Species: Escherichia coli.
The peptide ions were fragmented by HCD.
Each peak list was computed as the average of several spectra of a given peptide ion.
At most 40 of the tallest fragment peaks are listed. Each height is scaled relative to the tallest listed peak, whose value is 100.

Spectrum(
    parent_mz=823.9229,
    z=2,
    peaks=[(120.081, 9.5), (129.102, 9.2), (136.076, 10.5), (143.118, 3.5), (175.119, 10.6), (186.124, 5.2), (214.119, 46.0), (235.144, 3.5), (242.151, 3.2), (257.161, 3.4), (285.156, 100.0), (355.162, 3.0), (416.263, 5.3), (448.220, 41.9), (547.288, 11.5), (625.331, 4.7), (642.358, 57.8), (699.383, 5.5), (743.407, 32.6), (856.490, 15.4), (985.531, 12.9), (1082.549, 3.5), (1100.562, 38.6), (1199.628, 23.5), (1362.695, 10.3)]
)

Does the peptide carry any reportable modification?
Yes, as follows: carbamylation on the N-terminus.

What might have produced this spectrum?
(carb)-GLAYVDELTPEQIR (almost certain)

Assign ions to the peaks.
{"immonium Y": 136.076, "y1": 175.119, "a2": 186.124, "b2": 214.119, "int(QI)": 242.151, "a3": 257.161, "b3": 285.156, "int(PEQ)": 355.162, "y3": 416.263, "b4": 448.220, "b5": 547.288, "y5-17": 625.331, "y5": 642.358, "y6": 743.407, "y7": 856.490, "y8": 985.531, "y9-18": 1082.549, "y9": 1100.562, "y10": 1199.628, "y11": 1362.695}